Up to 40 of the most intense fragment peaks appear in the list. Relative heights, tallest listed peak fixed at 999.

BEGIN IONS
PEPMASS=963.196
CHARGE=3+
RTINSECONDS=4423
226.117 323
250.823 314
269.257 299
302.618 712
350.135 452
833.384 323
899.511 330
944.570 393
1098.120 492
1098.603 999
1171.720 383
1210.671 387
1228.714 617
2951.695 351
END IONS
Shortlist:
  SFDVNKPGAEIEELKGGVAGGSILTGVLK as its M+2 isotope | tentative
Observed mass: 2886.566 Da (M+2 peak)
Fragment ions:
m/z 226.117: int(PGA)
m/z 350.135: b3
m/z 944.570: y10
m/z 1098.120: y23²⁺
m/z 1171.720: y13
m/z 1210.671: y25-NH3²⁺
m/z 1228.714: y14

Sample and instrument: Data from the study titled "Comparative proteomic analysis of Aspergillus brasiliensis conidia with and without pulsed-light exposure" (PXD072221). Taxonomy: Aspergillus brasiliensis CBS 101740. Sample conditions: strain: CBS 101740; material: conidia; treatment: pulsed light; dose: 1.24 J/cm2. The protein sample was treated with trypsin for digestion. Run on Q Exactive HF.